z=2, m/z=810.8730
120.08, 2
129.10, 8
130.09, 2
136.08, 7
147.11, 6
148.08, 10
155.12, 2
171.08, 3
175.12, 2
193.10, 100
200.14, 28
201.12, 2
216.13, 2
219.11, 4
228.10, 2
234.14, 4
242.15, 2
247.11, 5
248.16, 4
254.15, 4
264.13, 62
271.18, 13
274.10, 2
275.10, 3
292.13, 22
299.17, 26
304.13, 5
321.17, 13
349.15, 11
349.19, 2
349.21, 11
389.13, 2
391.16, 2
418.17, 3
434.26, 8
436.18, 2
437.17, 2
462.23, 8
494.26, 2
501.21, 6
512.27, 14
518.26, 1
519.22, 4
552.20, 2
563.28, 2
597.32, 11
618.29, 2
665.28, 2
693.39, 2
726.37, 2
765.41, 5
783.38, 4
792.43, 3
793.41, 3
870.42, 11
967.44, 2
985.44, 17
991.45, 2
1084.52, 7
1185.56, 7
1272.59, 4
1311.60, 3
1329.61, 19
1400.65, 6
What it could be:
* [Carbamidomethyl]-YAGSTVDSGEYLSSK	0.75
Measured neutral mass: 1619.731 Da
Assignments:
y1-H2O 129.10
y1-NH3 130.09
imm Y 136.08
y1 147.11
a1 193.10
int. TV 201.12
y2-H2O 216.13
y2 234.14
a2 264.13
int. SGE 274.10
b2 292.13
y3 321.17
b3 349.15
int. DSGE 389.13
b4-H2O 418.17
y4 434.26
b4 436.18
int. SGEY 437.17
b5-H2O 519.22
y5 597.32
b6-H2O 618.29
y6 726.37
y7 783.38
y8 870.42
y9-H2O 967.44
y9 985.44
y10 1084.52
y11 1185.56
y12 1272.59
y13-H2O 1311.60
y13 1329.61
y14 1400.65

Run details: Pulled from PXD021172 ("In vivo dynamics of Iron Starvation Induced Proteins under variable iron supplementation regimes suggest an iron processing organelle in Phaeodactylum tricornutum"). Source species: Phaeodactylum tricornutum. Sample conditions: material: cells. Proteolytic enzyme: trypsin. MS used: Q Exactive Plus.